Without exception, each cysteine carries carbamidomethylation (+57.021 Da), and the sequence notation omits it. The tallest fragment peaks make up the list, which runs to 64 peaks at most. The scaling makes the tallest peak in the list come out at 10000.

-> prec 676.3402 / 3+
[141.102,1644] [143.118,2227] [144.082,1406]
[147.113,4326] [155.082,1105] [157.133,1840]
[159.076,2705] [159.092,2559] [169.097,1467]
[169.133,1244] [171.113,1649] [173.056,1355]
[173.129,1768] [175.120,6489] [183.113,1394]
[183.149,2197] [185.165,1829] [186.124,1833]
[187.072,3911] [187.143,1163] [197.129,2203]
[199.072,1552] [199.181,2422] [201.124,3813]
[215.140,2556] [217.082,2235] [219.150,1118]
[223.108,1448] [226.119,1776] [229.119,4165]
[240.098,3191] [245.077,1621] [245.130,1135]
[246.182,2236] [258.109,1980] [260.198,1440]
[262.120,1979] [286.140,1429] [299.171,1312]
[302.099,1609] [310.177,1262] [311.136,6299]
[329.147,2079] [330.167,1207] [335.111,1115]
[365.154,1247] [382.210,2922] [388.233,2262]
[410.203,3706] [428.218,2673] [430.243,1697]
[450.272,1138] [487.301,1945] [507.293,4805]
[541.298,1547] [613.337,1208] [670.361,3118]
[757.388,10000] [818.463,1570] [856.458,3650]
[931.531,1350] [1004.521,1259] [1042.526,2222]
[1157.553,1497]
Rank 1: EQAVISEIDGEVSYGGFVK - 99%
Chemical formula: C90H139N21O32
Error: +4.6 ppm
Share of listed intensity explained: 42%
Backbone bonds with an ion: 13 of 18
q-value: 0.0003
Protein match: DNA-directed RNA polymerase subunit beta' (rpoC, A0A0K2G9J9)
Taxon: Nitrospira moscoviensis
Order not fixed by the main ion series: E1-Q2, S6-I8, D9-E11
Identified fragments: y1 at 147.113 | y3++ at 197.129 | b2-H2O at 240.098 | y2 at 246.182 | b2 at 258.109 | int(GGF) at 262.120 | int(IDG) at 286.140 | int(QAV) at 299.171 | int(DGE) at 302.099 | b3-H2O at 311.136 | b3 at 329.147 | int(ISE) at 330.167 | b4-H2O at 410.203 | b4 at 428.218 | y4 at 450.272 | y5 at 507.293 | b5 at 541.298 | y6 at 670.361 | y7 at 757.388 | y8 at 856.458 | y11 at 1157.553

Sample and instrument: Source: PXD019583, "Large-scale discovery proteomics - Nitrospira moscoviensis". Derived from Nitrospira moscoviensis. Proteins were digested with trypsin. Acquired on Q Exactive.